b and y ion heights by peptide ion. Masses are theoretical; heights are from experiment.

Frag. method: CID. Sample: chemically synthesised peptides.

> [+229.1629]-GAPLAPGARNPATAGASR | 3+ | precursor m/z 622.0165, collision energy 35
(753.910,100) (y16²⁺)
(639.403,71) (b5)
(510.811,63) (b9²⁺)
(568.366,63) (b4)
(730.384,63) (y8)
(801.949,58) (b16²⁺)
(567.833,46) (b10²⁺)
(766.431,45) (b15²⁺)
(845.465,43) (b17²⁺)
(844.427,37) (y9)
(358.229,34) (b2)
(702.401,22) (b13²⁺)
(613.323,20) (y13²⁺)
(651.878,18) (b12²⁺)
(365.696,17) (y8²⁺)
(737.920,17) (b14²⁺)
(287.192,14) (b1)
(789.429,14) (y17²⁺)
(562.294,12) (y6)
(461.247,9) (y5)
(648.842,8) (y14²⁺)
(390.210,6) (y4)
(633.331,6) (y7)
(705.384,6) (y15²⁺)
(500.768,5) (y10²⁺)
(536.286,5) (y11²⁺)
(793.477,5) (b7)
(455.282,3) (b3)
(564.797,3) (y12²⁺)
(864.514,3) (b8)
(231.127,2) (y5²⁺)
(262.151,2) (y2)
(422.717,2) (y9²⁺)

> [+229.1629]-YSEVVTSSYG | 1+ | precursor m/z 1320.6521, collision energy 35
(708.377,100) (b4)
(609.308,88) (b3)
(807.445,78) (b5)
(908.493,39) (b6)
(995.525,25) (b7)
(480.266,16) (b2)
(1082.557,9) (b8)
(393.234,7) (b1)
(1245.620,3) (b9)

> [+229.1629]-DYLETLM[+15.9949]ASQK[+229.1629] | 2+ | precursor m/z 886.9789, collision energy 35
(750.387,100) (b4)
(621.345,69) (b3)
(964.519,62) (b6)
(662.403,60) (y4)
(591.366,57) (y3)
(1023.571,57) (y7)
(851.435,52) (b5)
(376.276,50) (y1)
(809.439,49) (y5)
(345.197,48) (b1)
(508.260,44) (b2)
(1152.613,43) (y8)
(1111.554,33) (b7)
(1182.591,28) (b8)
(1428.761,27) (y10)
(504.334,24) (y2)
(922.523,22) (y6)
(1265.697,17) (y9)
(1397.682,17) (b10)
(1269.623,14) (b9)
(714.884,4) (y10²⁺)

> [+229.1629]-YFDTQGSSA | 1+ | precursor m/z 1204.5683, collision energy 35
(655.329,100) (b3)
(884.435,48) (b5)
(1115.521,48) (b8)
(1028.489,47) (b7)
(941.457,27) (b6)
(756.377,18) (b4)
(540.302,12) (b2)
(393.234,8) (b1)
(812.342,2) (y8)

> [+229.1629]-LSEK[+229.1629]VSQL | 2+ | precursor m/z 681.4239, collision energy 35
(615.877,100) (b7²⁺)
(508.331,66) (b5²⁺)
(551.847,58) (b6²⁺)
(1019.593,56) (y7)
(458.797,47) (b4²⁺)
(803.519,30) (y5)
(559.329,27) (b3)
(343.254,23) (b1)
(932.561,11) (y6)
(430.286,10) (b2)
(1015.655,8) (b5)
(916.587,6) (b4)
(1102.687,6) (b6)
(402.263,2) (y5²⁺)
(510.300,1) (y7²⁺)

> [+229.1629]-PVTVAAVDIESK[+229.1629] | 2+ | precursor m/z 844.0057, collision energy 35
(705.434,100) (y4)
(982.577,79) (b8)
(768.482,77) (b6)
(697.445,75) (b5)
(1061.604,73) (y8)
(820.461,60) (y5)
(626.407,52) (b4)
(990.567,47) (y7)
(527.339,43) (b3)
(463.308,42) (y2)
(1261.720,42) (y10)
(919.530,34) (y6)
(867.550,32) (b7)
(1160.672,29) (y9)
(426.291,28) (b2)
(1224.704,25) (b10)
(592.350,23) (y3)
(1095.661,14) (b9)
(376.276,9) (y1)
(680.898,7) (y11²⁺)
(1360.788,7) (y11)
(1311.736,5) (b11)
(531.306,4) (y8²⁺)
(631.364,4) (y10²⁺)
(327.223,3) (b1)
(580.840,2) (y9²⁺)

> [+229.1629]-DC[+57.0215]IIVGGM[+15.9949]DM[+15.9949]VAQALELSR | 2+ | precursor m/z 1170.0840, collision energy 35
(731.396,100) (b4)
(830.464,83) (b5)
(618.312,50) (b3)
(1133.598,50) (y10)
(1509.704,50) (y14)
(505.228,33) (b2)
(887.486,33) (b6)
(1206.570,33) (b9)
(688.399,17) (y6)
(1608.772,17) (y15)

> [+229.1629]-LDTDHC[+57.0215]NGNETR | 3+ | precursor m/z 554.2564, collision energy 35
(693.301,100) (b10²⁺)
(674.356,73) (b4)
(494.207,62) (y8²⁺)
(458.281,58) (b2)
(690.317,54) (y6)
(276.167,50) (y2)
(406.211,46) (b5²⁺)
(850.347,42) (y7)
(543.248,38) (b7²⁺)
(602.244,38) (y10²⁺)
(486.226,31) (b6²⁺)
(576.274,31) (y5)
(519.252,23) (y4)
(811.415,23) (b5)
(628.780,15) (b9²⁺)
(743.825,15) (b11²⁺)
(175.119,12) (y1)
(405.209,8) (y3)
(425.677,8) (y7²⁺)
(571.759,8) (b8²⁺)
(343.254,4) (b1)
(559.329,4) (b3)
(659.757,4) (y11²⁺)

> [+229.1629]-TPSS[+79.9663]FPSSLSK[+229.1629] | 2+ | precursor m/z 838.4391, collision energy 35
(829.369,100) (b5)
(994.577,53) (y7)
(847.509,46) (y6)
(331.218,32) (b1)
(376.276,22) (y1)
(1345.660,19) (y10)
(1248.607,17) (y9)
(463.308,13) (y2)
(750.456,11) (y5)
(673.334,8) (y10²⁺)
(576.392,7) (y3)
(624.807,7) (y9²⁺)
(663.424,7) (y4)
(515.303,6) (b3)
(1300.602,5) (b10)
(1161.575,4) (y8)
(682.301,3) (b4)
(424.258,2) (y6²⁺)
(428.271,2) (b2)
(497.792,2) (y7²⁺)
(1013.454,2) (b7)
(375.732,1) (y5²⁺)
(926.422,1) (b6)
(1100.486,1) (b8)

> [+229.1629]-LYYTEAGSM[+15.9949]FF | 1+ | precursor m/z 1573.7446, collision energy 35
(970.508,100) (b6)
(899.471,98) (b5)
(1114.562,81) (b8)
(1408.666,71) (b10)
(1027.530,59) (b7)
(1261.597,57) (b9)
(770.429,32) (b4)
(669.381,30) (b3)
(506.318,15) (b2)
(1231.498,7) (y10)
(905.371,3) (y8)
(1068.434,3) (y9)
(675.281,2) (y6)

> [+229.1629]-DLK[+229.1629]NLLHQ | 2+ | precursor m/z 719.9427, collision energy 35
(646.908,100) (b7²⁺)
(578.379,94) (b6²⁺)
(1155.750,50) (b6)
(521.837,36) (b5²⁺)
(345.197,20) (b1)
(1042.666,20) (b5)
(284.135,14) (y2)
(1094.688,13) (y7)
(465.295,11) (b4²⁺)
(929.582,9) (b4)
(624.346,8) (y5)
(815.539,8) (b3)
(458.281,6) (b2)
(547.848,5) (y7²⁺)
(981.604,4) (y6)
(510.303,3) (y4)
(397.219,2) (y3)
(1292.809,2) (b7)
(491.306,1) (y6²⁺)

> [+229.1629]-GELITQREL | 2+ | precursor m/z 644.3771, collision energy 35
(529.318,100) (b3)
(578.830,69) (b8²⁺)
(514.309,65) (b7²⁺)
(872.520,51) (y7)
(416.234,48) (b2)
(743.450,30) (b5)
(871.509,24) (b6)
(759.436,19) (y6)
(501.285,17) (y8²⁺)
(417.246,11) (y3)
(287.192,10) (b1)
(1001.563,8) (y8)
(545.304,7) (y4)
(380.222,2) (y6²⁺)

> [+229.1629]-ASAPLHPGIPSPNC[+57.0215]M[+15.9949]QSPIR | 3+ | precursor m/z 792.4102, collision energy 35
(651.800,100) (y11²⁺)
(537.319,88) (b9²⁺)
(806.472,80) (b6)
(1302.593,72) (y11)
(669.413,57) (b5)
(480.777,37) (b8²⁺)
(403.740,32) (b6²⁺)
(559.758,25) (y9²⁺)
(459.276,17) (b3)
(1073.630,17) (b9)
(1118.508,13) (y9)
(629.361,12) (b11²⁺)
(1101.056,8) (b19²⁺)
(472.288,7) (y4)
(556.329,7) (b4)
(708.342,7) (y12²⁺)
(736.853,7) (y13²⁺)
(301.207,5) (b1)
(388.239,5) (b2)
(452.266,5) (b7²⁺)
(603.274,5) (y10²⁺)
(677.888,5) (b12²⁺)
(853.909,5) (y15²⁺)
(907.412,5) (y7)
(958.977,5) (y17²⁺)
(995.987,5) (b17²⁺)
(1205.540,5) (y10)
(1569.751,5) (y14)
(385.256,3) (y3)
(585.845,3) (b10²⁺)
(600.346,3) (y5)
(734.909,3) (b13²⁺)
(747.382,3) (y6)
(814.924,3) (b14²⁺)
(960.546,3) (b8)
(1038.012,3) (y19²⁺)
(1354.768,3) (b12)
(1472.698,3) (y13)
(785.379,2) (y14²⁺)
(888.442,2) (b15²⁺)
(910.451,2) (y16²⁺)
(952.471,2) (b16²⁺)
(994.496,2) (y18²⁺)
(1021.455,2) (y8)
(1044.514,2) (b18²⁺)
(1415.677,2) (y12)

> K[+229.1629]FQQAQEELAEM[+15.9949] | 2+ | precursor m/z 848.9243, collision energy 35
(766.401,100) (b11²⁺)
(701.880,68) (b10²⁺)
(666.361,32) (b9²⁺)
(832.488,26) (b5)
(1402.753,26) (b10)
(1331.716,21) (b9)
(633.392,11) (b3)
(737.302,11) (y6)
(960.546,11) (b6)
(1089.589,11) (b7)
(1218.632,11) (b8)
(608.260,5) (y5)
(609.819,5) (b8²⁺)
(761.451,5) (b4)
(865.361,5) (y7)
(1064.456,5) (y9)